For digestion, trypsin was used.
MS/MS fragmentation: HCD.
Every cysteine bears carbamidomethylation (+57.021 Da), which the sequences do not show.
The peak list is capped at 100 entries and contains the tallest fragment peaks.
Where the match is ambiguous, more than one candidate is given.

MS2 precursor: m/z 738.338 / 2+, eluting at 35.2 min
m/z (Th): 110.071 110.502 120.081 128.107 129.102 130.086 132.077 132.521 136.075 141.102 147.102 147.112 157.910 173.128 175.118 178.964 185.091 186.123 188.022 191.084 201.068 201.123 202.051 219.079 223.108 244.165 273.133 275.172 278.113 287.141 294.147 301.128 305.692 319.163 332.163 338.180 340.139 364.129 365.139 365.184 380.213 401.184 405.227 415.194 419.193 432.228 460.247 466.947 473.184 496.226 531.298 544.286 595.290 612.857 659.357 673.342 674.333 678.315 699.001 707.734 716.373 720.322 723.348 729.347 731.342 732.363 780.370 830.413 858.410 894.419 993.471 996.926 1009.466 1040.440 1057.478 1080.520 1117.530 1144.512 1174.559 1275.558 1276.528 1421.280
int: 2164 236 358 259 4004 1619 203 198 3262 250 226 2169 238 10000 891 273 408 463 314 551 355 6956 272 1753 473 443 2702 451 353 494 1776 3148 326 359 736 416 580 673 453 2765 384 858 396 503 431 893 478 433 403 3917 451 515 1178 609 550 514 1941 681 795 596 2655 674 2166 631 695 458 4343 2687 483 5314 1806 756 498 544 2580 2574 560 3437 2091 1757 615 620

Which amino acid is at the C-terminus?
That is lysine (K).

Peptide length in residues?
Its length is 14 residues.

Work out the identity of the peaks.
* 147.112 = y1 +K
* 294.147 = y2 +M[+15.9949]
* 365.184 = y3 +A
* 496.226 = y4 +M
* 595.290 = y5 +V
* 723.348 = y7 +GA
* 780.370 = y8 +G
* 894.419 = y9 +N
* 1057.478 = y10 +Y
* 1144.512 = y11 +S
* 1275.558 = y12 +M
* 201.123 = b2 +SI
* 332.163 = b3 +M
* 419.193 = b4 +S
* 129.102 = y1-H2O
* 130.086 = y1-NH3
* 432.228 = y4-CH4SO
* 531.298 = y5-CH4SO
* 659.357 = y7-CH4SO
* 716.373 = y8-CH4SO
* 830.413 = y9-CH4SO
* 1040.440 = y10-NH3
* 401.184 = b4-H2O
* 173.128 = a2
* 191.084 = int MS-CO
* 201.068 = int MS-H2O
* 219.079 = int MS
* 278.113 = int YN
* 136.075 = Y immonium

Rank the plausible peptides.
SIMSYNGGAVMAM[+15.9949]K (99%)

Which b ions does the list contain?
b2, b3 and b4.